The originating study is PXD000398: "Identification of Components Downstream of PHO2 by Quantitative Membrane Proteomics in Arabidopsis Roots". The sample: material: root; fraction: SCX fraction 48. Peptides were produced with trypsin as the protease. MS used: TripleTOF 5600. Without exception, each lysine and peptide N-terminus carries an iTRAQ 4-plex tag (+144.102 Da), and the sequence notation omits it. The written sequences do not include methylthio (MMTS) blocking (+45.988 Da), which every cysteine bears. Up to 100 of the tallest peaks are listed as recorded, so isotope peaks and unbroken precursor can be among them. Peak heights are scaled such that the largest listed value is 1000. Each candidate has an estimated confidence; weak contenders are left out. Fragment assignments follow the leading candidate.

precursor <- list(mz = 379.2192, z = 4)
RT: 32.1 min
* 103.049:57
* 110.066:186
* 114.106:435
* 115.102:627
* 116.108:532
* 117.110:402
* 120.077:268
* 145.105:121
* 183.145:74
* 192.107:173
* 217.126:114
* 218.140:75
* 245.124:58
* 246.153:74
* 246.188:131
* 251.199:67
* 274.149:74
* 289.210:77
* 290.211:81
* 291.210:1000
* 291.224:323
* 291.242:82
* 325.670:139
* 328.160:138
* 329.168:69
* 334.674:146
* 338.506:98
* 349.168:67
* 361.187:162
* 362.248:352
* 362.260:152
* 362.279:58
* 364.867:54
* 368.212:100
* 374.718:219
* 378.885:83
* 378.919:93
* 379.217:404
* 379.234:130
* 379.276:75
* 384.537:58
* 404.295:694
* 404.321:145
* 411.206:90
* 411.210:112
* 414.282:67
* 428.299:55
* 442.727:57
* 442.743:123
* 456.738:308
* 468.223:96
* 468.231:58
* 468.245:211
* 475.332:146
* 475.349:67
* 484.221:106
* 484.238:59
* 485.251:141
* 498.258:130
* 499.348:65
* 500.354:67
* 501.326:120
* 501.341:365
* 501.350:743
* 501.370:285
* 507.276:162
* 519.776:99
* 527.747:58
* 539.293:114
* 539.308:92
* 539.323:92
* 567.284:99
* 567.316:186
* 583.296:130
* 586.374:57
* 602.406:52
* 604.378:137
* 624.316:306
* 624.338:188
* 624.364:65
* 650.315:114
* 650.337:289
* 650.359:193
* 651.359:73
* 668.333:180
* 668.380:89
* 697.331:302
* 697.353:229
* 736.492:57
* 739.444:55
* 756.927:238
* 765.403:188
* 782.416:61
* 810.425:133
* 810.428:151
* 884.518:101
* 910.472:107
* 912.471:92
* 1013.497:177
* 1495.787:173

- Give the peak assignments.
  291.210 y1 +K | 404.295 y2 +L | 501.350 y3 +P | 602.406 y4 +T | 274.149 b1 +E | 411.210 b2 +H | 468.231 b3 +G | 668.333 b5 +VT | 334.674 b5^2 | 765.403 b6 +P | 912.471 b7 +F | 456.738 b7^2 | 1013.497 b8 +T | 650.337 b5-H2O | 325.670 b5-H2O^2 | 498.258 b8-H2O^2 | 246.153 a1 | 374.718 precursor-H2O^4 | 379.217 precursor^4 | 114.106 reporter ion | 115.102 reporter ion | 116.108 reporter ion | 117.110 reporter ion

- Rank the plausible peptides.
  EHGVTPFTPLK - 99%

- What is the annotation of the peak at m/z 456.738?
  Identity of m/z 456.738: b7^2 - the first 7 residues (EHGVTPF), charge 2+.

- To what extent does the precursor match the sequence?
  A theoretical m/z of 379.2209 puts the error at -4.4 ppm.

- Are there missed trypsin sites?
  None.